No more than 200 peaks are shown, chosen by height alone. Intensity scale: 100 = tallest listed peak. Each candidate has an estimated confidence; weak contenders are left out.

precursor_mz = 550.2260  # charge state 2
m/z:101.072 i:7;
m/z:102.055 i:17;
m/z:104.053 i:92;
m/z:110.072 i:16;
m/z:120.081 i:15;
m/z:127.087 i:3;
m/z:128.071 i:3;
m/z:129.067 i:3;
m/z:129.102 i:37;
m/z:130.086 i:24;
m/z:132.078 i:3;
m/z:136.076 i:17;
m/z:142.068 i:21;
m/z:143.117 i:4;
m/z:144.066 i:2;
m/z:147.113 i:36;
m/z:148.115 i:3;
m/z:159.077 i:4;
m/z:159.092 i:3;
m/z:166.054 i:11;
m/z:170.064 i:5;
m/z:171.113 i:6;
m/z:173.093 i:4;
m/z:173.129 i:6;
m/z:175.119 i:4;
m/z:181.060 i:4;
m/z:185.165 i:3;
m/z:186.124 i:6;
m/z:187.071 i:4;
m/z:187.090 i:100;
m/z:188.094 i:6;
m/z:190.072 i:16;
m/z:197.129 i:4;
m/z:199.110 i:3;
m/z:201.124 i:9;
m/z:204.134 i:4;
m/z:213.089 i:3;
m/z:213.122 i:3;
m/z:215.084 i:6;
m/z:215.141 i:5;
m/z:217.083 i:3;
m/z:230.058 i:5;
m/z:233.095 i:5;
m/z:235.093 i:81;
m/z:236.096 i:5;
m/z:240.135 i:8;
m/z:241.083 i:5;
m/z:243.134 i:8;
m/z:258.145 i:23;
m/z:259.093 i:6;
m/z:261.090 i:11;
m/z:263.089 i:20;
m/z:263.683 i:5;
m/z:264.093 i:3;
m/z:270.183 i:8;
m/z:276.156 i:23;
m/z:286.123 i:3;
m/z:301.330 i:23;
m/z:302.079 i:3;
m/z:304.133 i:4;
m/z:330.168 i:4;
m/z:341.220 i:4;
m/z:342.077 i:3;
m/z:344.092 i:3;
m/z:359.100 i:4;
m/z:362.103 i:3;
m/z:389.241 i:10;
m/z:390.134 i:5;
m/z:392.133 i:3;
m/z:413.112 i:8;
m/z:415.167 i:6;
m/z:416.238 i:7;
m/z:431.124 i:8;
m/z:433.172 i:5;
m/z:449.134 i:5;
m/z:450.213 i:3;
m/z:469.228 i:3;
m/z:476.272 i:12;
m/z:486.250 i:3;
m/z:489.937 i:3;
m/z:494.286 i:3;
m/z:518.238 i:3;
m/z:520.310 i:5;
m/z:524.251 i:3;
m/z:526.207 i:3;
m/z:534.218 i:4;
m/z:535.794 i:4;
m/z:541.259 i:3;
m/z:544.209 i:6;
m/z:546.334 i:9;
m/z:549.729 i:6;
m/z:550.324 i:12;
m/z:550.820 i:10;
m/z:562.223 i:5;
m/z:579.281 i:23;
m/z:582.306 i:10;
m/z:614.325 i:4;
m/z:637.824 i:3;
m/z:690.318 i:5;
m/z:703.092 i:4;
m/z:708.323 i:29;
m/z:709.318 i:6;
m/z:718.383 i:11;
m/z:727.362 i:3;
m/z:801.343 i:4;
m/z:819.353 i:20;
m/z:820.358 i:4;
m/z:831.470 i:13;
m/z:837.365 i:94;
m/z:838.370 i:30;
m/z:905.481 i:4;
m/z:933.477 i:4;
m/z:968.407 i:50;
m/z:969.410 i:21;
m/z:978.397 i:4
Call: MMEECSLEK (0.99)
Molecular formula: C43H74N10O17S3
Calculated monoisotopic mass: 1098.4396 Da
Matched intensity: 58%
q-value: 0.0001
From protein: Voltage-dependent R-type calcium channel subunit alpha-1E (Cacna1e, Q61290)
Taxon: Mus musculus
Explained peaks: 102.06 [imm(E)], 104.05 [imm(M)], 129.10 [y1-H2O], 130.09 [y1-NH3], 147.11 [y1], 148.12 [y1 M+1], 173.13 [internal SL-CO], 201.12 [internal SL], 215.14 [internal LE-CO], 233.10 [internal ME-CO], 235.09 [a2], 236.10 [a2 M+1], 241.08 [internal EE-H2O], 243.13 [internal LE], 258.15 [y2-H2O], 259.09 [internal EE], 261.09 [internal ME], 263.09 [b2], 264.09 [b2 M+1], 276.16 [y2], 286.12 [internal CSL-H2O], 304.13 [internal CSL], 330.17 [internal SLE], 344.09 [internal EEC-H2O], 362.10 [internal EEC], 389.24 [y3], 390.13 [internal MEE], 392.13 [b3], 449.13 [internal EECS], 476.27 [y4], 579.28 [y5], 690.32 [y6-H2O], 708.32 [y6], 819.35 [y7-H2O], 820.36 [y7-H2O M+1], 837.37 [y7], 838.37 [y7 M+1], 968.41 [y8], 969.41 [y8 M+1]

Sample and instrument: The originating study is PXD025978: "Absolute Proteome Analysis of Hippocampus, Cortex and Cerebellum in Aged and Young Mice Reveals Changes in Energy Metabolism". The material is from Mus musculus. The peptides result from digestion with trypsin. The spectra come from Q Exactive HF, and fragmentation was by HCD.